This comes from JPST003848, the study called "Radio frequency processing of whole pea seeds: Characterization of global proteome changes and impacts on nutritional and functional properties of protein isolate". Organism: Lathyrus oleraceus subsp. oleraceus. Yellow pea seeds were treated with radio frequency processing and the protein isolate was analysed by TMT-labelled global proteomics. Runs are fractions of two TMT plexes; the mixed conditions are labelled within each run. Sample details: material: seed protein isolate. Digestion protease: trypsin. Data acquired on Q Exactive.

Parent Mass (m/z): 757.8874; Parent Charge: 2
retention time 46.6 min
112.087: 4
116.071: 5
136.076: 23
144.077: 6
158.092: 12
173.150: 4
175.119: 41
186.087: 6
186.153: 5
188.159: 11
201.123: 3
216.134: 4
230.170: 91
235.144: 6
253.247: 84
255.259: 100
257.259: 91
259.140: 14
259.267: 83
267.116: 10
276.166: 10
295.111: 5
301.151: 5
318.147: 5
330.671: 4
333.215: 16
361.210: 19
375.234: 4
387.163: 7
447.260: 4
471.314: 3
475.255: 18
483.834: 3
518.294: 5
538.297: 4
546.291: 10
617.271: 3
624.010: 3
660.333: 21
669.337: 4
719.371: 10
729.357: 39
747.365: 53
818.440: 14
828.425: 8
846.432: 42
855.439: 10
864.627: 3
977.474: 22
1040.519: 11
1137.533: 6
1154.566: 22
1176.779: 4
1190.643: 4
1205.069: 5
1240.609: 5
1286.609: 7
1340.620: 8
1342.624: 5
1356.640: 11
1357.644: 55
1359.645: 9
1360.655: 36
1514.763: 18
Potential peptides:
- [+229.1629]-MNANSVMYVTR [0.99]
PTMs: a TMT 6/10/11-plex tag on the N-terminus | Molecular formula: C61[13C]4H108N17[15N]O19S2 | Monoisotopic mass: 1513.7584 Da | Error: +1.2 ppm | Explained intensity: 49% | Backbone bonds with an ion: 10 of 10 | Species: Pisum sativum | Specificity: one end was not made by the enzyme
Marked peaks: 112.087 [imm(R-NH3)] | 136.076 [imm(Y)] | 158.092 [y1-NH3] | 175.119 [y1] | 230.170 [intact tag] | 259.140 [y2-NH3] | 276.166 [y2] | 301.151 [internal-NSV] | 318.147 [internal-SVM] | 333.215 [a1] | 361.210 [b1] | 375.234 [y3] | 387.163 [internal-NANS] | 447.260 [a2] | 475.255 [b2] | 518.294 [a3] | 538.297 [y4] | 546.291 [b3] | 660.333 [b4] | 669.337 [y5] | 719.371 [a5] | 729.357 [b5-H2O] | 747.365 [b5] | 818.440 [a6] | 828.425 [b6-H2O] | 846.432 [b6] | 855.439 [y7] | 977.474 [b7] | 1040.519 [y9] | 1137.533 [y10-NH3] | 1154.566 [y10] | 1514.763 [p]